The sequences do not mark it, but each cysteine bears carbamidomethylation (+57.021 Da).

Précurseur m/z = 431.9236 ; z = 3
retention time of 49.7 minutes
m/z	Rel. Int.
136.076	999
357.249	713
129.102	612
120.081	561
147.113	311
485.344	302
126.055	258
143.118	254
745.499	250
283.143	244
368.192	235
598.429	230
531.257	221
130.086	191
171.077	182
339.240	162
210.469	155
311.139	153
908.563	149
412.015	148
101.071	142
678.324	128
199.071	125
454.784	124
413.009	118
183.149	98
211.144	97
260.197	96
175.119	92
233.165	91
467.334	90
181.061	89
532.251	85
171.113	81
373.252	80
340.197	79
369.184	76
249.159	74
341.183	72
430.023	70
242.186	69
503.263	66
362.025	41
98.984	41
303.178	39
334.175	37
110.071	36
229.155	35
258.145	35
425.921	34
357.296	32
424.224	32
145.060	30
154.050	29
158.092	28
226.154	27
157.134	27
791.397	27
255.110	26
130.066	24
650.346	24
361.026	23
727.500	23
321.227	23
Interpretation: QSGLYFIKPLK
Match probability: 99%
Monoisotopic mass: 1292.7493 Da
Precursor error: -0.2 ppm
Species: Homo sapiens
Measured neutral mass: 1292.749 Da
Interpreted peaks: imm(Y) = 136.08; y3+ = 357.25; y1-H2O+ = 129.10; imm(F) = 120.08; y1+ = 147.11; y4+ = 485.34; internal GL-CO = 143.12; y6+ = 745.50; internal YF-CO = 283.14; b4-H2O+ = 368.19; y5+ = 598.43; b5-H2O+ = 531.26; y1-NH3+ = 130.09; y3-H2O+ = 339.24; internal YF = 311.14; y7+ = 908.56; a1+ = 101.07; b6-H2O+ = 678.32; b2-NH3+ = 199.07; y7++ = 454.78; internal PL-CO = 183.15; internal PL = 211.14; y2+ = 260.20; y4-H2O+ = 467.33; internal GL = 171.11; y6++ = 373.25; y2-H2O+ = 242.19; internal GLY = 334.18; internal SGL = 258.15; prec-H2O+++ = 425.92; internal LYF = 424.22; internal SG = 145.06; internal KP = 226.15; b3-H2O+ = 255.11

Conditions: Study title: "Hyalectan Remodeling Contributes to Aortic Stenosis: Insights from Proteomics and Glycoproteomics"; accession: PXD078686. Source organism: Homo sapiens. Sample conditions: material: aortic valve leaflet; extract: 4 M guanidine hydrochloride extract (core matrisome), deglycosylated. Proteins were digested with trypsin. The mass spectrometer used was Q Exactive HF, with HCD as the fragmentation method.